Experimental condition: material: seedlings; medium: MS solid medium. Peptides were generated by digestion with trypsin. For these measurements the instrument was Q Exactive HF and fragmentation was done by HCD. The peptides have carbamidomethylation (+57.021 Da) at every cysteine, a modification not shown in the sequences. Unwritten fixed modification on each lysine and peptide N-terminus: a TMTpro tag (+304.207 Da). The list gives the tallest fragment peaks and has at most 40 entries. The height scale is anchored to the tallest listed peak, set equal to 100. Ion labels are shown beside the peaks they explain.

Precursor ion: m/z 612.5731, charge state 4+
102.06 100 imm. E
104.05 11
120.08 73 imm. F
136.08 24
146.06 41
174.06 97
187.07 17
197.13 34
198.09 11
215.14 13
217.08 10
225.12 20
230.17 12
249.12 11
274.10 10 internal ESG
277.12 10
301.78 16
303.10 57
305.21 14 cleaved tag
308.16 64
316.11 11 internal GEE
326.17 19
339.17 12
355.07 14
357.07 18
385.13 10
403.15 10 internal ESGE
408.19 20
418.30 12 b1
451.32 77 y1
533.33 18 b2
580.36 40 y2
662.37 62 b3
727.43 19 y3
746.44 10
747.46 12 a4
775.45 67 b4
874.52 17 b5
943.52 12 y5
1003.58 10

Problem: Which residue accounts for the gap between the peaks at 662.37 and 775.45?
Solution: Observed 113.08, residue mass 113.08, matched to leucine or isoleucine (L/I).

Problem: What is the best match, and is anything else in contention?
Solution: IDELVESGEEVSEFEK
ID confidence: 99%